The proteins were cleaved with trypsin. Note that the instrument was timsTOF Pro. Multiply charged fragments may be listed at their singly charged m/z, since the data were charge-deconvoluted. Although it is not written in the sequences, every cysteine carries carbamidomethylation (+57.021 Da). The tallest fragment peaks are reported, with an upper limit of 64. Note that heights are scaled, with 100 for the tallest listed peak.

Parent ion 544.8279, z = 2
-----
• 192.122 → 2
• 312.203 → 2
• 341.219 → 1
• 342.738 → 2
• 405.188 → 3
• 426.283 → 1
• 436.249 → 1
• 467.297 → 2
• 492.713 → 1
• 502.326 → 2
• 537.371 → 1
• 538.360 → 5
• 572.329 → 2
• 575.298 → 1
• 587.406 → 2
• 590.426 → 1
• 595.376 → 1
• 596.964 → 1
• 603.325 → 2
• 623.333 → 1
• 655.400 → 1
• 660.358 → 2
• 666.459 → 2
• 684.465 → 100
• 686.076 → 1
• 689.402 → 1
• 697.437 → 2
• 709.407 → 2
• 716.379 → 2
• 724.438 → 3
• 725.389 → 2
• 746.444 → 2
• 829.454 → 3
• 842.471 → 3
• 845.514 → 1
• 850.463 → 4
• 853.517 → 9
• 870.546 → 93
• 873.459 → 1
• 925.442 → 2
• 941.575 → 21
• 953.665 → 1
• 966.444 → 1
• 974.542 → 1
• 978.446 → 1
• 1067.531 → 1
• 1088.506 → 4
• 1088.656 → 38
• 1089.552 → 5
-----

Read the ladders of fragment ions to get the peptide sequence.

Precursor record: m/z 544.8279 | charge 2+ | neutral mass 1087.641 Da.

The y series is read from the C-terminus and starts from water plus a proton (19.018):
y(n) 587.406: +568.388 = residues left unassigned
y(n) 684.465: +97.059 = P
y(n) 870.546: +186.081 = W
y(n) 941.575: +71.029 = A
From the final y ion to the whole peptide (MH+): 147.07 = F

We read the b series from the N-terminus, starting from a proton (1.007):
b(n) 405.188: +404.181 = residues left unassigned
b(n) 716.379: +311.191 = residues left unassigned
b(n) 829.454: +113.075 = L/I
Remainder from the last b ion to MH+ minus water: 241.18 = possibly K + L/I (order not shown)

From b 716.379, y 587.406 and the neutral mass: 214.13 = possibly L/I + T (order not shown)

Result: FAWP<214.13>L<241.18>, incomplete where a mass is shown. L = Leu or Ile.

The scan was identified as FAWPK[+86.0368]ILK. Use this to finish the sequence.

The gap of 214.13 is K[+86.0368], calculated 214.132.
The gap of 241.18 is LK, calculated 241.179.
Peptide mass: 1087.643 Da (calculated).

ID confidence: very likely
Ion assignments:
342.738	y5(2+)
405.188	b3
538.360	PK[+86.0368]IL internal
587.406	y4
684.465	y5
716.379	b5
829.454	b6
853.517	y6-NH3
870.546	y6
941.575	y7